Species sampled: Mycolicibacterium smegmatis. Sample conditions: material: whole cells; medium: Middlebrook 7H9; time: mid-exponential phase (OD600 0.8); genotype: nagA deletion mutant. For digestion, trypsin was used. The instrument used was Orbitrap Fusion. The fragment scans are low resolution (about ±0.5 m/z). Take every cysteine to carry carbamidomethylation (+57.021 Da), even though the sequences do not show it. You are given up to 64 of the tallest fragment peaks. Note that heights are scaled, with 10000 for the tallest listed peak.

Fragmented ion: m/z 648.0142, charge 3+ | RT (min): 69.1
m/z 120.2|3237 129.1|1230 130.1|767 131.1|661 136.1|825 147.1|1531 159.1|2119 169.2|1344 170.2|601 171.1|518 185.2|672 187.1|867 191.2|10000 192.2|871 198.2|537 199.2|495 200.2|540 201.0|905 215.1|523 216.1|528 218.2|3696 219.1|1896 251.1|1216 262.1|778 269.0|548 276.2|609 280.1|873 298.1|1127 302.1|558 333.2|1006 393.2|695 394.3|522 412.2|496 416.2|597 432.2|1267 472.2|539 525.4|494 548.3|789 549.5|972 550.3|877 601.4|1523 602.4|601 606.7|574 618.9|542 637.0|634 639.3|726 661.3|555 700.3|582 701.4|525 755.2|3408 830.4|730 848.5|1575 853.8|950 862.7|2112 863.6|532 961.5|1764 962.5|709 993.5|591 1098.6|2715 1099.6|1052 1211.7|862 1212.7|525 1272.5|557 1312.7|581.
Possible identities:
1. AFGGTPVTIHLTVTDVDAK (0.99)
Modifications: none
Calculated mass: 1941.0207 Da
Explained intensity: 56%
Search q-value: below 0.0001
Organism: Mycolicibacterium smegmatis
Annotation:
m/z 120.2|3237 [immonium F] 129.1|1230 [y1-H2O+] 130.1|767 [unassigned] 131.1|661 [unassigned] 136.1|825 [unassigned] 147.1|1531 [y1+] 159.1|2119 [unassigned] 169.2|1344 [unassigned] 170.2|601 [unassigned] 171.1|518 [unassigned] 185.2|672 [unassigned] 187.1|867 [unassigned] 191.2|10000 [a2+] 192.2|871 [unassigned] 198.2|537 [unassigned] 199.2|495 [unassigned] 200.2|540 [y2-H2O+] 201.0|905 [b2-H2O+ or y2-NH3+] 215.1|523 [unassigned] 216.1|528 [unassigned] 218.2|3696 [y2+] 219.1|1896 [unassigned] 251.1|1216 [unassigned] 262.1|778 [unassigned] 269.0|548 [unassigned] 276.2|609 [b3+] 280.1|873 [unassigned] 298.1|1127 [unassigned] 302.1|558 [unassigned] 333.2|1006 [y3+ or b4+] 393.2|695 [unassigned] 394.3|522 [unassigned] 412.2|496 [unassigned] 416.2|597 [b5-H2O+] 432.2|1267 [y4+] 472.2|539 [y9-H2O++] 525.4|494 [unassigned] 548.3|789 [unassigned] 549.5|972 [unassigned] 550.3|877 [unassigned] 601.4|1523 [unassigned] 602.4|601 [unassigned] 606.7|574 [unassigned] 618.9|542 [unassigned] 637.0|634 [unassigned] 639.3|726 [unassigned] 661.3|555 [unassigned] 700.3|582 [unassigned] 701.4|525 [unassigned] 755.2|3408 [y14++] 830.4|730 [y8-H2O+] 848.5|1575 [y8+] 853.8|950 [unassigned] 862.7|2112 [y17++] 863.6|532 [unassigned] 961.5|1764 [y9+] 962.5|709 [y9+ iso1] 993.5|591 [unassigned] 1098.6|2715 [y10+] 1099.6|1052 [y10+ iso1] 1211.7|862 [y11+] 1212.7|525 [y11+ iso1] 1272.5|557 [unassigned] 1312.7|581 [y12+].